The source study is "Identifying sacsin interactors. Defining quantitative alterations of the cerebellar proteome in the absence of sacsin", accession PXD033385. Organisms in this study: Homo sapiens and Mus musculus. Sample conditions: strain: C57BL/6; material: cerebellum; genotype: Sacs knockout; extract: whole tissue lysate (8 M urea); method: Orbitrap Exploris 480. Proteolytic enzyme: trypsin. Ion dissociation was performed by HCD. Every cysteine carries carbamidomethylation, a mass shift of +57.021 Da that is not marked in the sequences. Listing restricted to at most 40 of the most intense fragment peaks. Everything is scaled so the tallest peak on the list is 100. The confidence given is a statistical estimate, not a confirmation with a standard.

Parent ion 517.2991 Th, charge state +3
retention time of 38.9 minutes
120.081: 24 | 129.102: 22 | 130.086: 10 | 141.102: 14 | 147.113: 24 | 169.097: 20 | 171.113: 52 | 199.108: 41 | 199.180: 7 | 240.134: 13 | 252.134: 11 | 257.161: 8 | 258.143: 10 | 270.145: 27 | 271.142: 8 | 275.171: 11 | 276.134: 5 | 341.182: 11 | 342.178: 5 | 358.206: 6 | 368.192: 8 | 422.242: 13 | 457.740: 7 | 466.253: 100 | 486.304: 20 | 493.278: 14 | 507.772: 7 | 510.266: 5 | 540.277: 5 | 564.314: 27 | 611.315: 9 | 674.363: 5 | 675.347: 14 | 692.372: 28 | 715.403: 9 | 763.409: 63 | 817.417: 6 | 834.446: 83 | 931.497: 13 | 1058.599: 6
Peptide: LLQHPFVTQPLTR (moderate, 70%); alternatively anything else (very low, 30%)
Measured neutral mass: 1548.875 Da
Ions assigned:
| m/z | ion |
|---|---|
| 120.08 | imm. F |
| 199.18 | a2 |
| 358.21 | y6(2+) |
| 486.30 | y4 |
| 715.40 | y6 |
| 1058.60 | y9 |